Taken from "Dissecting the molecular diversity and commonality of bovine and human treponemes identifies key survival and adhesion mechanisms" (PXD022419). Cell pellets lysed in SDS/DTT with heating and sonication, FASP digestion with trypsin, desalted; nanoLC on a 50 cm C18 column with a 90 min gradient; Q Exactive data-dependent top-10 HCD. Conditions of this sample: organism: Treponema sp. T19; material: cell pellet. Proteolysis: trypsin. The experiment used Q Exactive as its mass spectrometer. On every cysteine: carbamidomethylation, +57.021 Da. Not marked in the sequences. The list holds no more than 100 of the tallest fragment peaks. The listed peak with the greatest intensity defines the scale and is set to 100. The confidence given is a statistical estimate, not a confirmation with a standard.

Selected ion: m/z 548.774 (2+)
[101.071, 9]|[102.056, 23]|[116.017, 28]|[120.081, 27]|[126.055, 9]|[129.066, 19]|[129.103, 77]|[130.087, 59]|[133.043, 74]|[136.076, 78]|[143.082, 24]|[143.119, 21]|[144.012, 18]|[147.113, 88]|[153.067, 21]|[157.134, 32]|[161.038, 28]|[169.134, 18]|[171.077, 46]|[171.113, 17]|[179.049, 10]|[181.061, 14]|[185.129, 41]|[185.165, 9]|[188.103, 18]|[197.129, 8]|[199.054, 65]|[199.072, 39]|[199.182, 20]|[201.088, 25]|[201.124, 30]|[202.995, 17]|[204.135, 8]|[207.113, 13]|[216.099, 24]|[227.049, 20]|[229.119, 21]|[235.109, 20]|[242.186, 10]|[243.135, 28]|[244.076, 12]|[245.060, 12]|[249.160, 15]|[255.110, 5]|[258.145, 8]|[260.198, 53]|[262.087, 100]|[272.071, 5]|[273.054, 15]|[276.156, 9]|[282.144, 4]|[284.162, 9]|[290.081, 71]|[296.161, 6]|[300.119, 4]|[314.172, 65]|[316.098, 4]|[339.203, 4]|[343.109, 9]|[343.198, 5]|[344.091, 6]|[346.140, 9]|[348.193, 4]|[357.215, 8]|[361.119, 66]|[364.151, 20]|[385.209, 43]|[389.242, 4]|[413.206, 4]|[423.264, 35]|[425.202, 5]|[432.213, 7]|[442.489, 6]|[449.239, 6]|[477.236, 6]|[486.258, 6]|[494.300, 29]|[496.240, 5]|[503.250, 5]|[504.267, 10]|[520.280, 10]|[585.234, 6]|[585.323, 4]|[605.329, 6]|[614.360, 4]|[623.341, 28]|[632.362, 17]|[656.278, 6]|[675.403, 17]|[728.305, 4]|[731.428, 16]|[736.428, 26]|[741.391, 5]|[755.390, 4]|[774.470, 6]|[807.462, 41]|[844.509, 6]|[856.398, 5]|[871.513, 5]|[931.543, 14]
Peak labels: 147.113 (y1), 260.198 (y2), 423.264 (y3), 494.300 (y4), 623.341 (y5), 736.428 (y6), 807.462 (y7), 290.081 (b2), 361.119 (b3), 129.103 (y1-H2O), 130.087 (y1-NH3), 242.186 (y2-H2O), 605.329 (y5-H2O), 272.071 (b2-H2O), 343.109 (b3-H2O), 585.234 (b5-H2O), 656.278 (b6-H2O), 133.043 (a1), 262.087 (a2), 296.161 (int EAL-H2O), 314.172 (int EAL), 346.140 (int EAY-H2O), 348.193 (int AYL), 364.151 (int EAY), 385.209 (int ALEA), 477.236 (int LEAY), 102.056 (imm(E)), 136.076 (imm(Y))
Matches:
- CEALEAYLK - very high
Elemental formula: C48H77N11O16S | Monoisotopic mass: 1095.5270 Da | Backbone bonds with an ion: 7 of 8 | From protein: ArgE/DapE family peptidase (HMPREF9195_02074, A0AA87TE75) | Measured neutral mass: 1095.533 Da | Residues the ladder does not order: C1-E2
Apparently also in the isolation window: NTGIVETSIVKDIEK (3+), giving 216.099 (b2), 276.156 (y2), 389.242 (y3), 504.267 (y4), 632.362 (y5), 731.428 (y6), 931.543 (y8)